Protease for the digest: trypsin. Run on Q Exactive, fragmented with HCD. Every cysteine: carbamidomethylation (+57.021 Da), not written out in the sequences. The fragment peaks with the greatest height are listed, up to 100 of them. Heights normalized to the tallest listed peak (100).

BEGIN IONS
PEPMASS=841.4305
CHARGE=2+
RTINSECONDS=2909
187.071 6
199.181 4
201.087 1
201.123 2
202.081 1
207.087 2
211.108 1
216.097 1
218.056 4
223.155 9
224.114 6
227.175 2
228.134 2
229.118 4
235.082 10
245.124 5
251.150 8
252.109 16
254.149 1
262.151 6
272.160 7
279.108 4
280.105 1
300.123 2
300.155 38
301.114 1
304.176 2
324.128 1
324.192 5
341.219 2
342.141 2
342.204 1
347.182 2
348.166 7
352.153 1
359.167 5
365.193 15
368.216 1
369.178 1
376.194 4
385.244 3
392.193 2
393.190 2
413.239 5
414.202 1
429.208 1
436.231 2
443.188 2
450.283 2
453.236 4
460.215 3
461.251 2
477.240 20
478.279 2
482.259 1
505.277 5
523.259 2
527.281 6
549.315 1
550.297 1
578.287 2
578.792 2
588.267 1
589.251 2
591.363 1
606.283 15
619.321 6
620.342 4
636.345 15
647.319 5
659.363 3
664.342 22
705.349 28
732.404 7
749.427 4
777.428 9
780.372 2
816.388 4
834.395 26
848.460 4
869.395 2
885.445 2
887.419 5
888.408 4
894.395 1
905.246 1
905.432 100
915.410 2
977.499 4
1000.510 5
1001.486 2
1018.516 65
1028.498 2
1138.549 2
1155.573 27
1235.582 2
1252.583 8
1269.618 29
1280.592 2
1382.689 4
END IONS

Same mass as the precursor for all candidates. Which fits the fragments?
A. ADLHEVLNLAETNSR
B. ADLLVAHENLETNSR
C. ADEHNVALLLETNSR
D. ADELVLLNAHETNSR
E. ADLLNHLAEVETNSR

E

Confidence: high, 99%
Fragment assignments: 905.43 y8; 1018.52 y9; 300.16 b3; 1269.62 y11; 705.35 y6; 1155.57 y10; 834.40 y7; 664.34 b6; 477.24 y4; 252.11 int NH; 365.19 int LNH; 636.35 a6; 606.28 y5; 777.43 b7; 223.16 int HL-28; 251.15 int HL; 1252.58 y11-17; 272.16 a3; 187.07 b2; 224.11 int NH-28; 262.15 y2; 527.28 b5; 647.32 b6-17; 887.42 y8-18; 413.24 b4; 359.17 y3-17; 1000.51 y9-18; 245.12 y2-17; 848.46 b8; 888.41 y8-17; 816.39 y7-18; 1382.69 y12; 977.50 b9; 229.12 int DL; 376.19 y3; 749.43 a7; 199.18 int LL-28; 385.24 a4; 460.22 y4-17; 1138.55 y10-17; 578.79 y10^2 isotope; 201.12 int DL-28; 578.29 y10^2; 227.18 int LL; 436.23 int NHLA; 228.13 int LN; 478.28 int LLNH; 341.22 int LLN; 1001.49 y9-17; 589.25 y5-17; 588.27 y5-18; 201.09 int AE; 216.10 int TN; 342.20 int DLL; 202.08 int NS